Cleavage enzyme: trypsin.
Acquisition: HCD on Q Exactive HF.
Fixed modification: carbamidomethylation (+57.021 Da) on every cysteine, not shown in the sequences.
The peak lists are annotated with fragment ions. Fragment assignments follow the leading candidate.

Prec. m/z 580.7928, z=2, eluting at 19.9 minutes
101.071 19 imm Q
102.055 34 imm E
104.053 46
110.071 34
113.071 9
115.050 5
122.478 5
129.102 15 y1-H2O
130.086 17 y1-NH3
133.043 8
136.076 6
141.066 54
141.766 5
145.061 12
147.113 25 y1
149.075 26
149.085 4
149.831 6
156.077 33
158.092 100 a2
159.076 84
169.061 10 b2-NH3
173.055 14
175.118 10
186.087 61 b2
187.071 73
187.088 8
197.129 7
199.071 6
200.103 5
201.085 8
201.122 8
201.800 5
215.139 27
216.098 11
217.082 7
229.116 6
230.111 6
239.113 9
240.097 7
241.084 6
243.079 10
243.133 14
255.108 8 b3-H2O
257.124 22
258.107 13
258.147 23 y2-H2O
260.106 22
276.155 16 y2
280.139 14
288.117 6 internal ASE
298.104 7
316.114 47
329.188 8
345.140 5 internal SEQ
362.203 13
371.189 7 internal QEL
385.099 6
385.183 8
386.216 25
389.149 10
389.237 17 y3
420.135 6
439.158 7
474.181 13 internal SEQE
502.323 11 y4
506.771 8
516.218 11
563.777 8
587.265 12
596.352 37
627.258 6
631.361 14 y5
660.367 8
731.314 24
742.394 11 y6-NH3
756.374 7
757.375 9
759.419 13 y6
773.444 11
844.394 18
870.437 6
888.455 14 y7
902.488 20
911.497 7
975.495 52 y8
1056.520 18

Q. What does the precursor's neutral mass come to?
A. Using (m/z − 1.00728) × 2, the mass is 1159.571 Da.

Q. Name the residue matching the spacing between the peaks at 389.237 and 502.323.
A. Gap 113.086: leucine or isoleucine (L/I), residue mass 113.084.

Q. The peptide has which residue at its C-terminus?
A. K = lysine.

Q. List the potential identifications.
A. NASEQELIEK [99%]

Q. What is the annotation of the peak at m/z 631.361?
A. That peak, m/z 631.361, is y5: the last 5 residues (ELIEK), charge 1+.